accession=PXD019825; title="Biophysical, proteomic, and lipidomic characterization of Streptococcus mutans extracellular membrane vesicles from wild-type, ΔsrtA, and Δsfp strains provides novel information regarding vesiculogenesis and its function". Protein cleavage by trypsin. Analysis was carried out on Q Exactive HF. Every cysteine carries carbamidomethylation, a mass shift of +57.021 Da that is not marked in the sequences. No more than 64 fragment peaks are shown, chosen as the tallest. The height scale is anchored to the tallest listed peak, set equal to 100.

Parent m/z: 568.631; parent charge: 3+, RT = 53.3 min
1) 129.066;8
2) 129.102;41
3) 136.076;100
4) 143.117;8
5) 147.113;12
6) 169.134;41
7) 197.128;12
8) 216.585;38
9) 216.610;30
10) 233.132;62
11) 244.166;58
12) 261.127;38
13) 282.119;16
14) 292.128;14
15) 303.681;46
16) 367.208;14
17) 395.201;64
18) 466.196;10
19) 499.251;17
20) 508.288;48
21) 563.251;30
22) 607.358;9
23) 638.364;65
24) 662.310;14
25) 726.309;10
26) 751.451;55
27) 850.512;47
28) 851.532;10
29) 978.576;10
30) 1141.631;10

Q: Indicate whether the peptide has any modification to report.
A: Yes, this peptide has oxidation on M1.

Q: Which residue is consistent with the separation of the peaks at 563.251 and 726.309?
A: Between the peaks lies a gap of 163.058, matching tyrosine (Y), for which the residue mass is 163.063.

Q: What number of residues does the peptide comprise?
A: 15 amino acid residues.

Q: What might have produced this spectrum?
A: M[Oxidation]LSSQYQVISGHLPK - confident

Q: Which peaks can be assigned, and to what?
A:
129.102 y1-18
136.076 Y immonium
147.113 y1
197.128 b2-64
233.132 a2
244.166 y2
261.127 b2
282.119 SGH internal
292.128 QY internal
395.201 ISGH internal
466.196 SSQY internal
499.251 b5-64
563.251 b5
638.364 y6
662.310 b6-64
726.309 b6
751.451 y7
850.512 y8
978.576 y9
1141.631 y10

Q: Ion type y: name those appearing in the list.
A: y1, y2, y6, y7, y8, y9 and y10.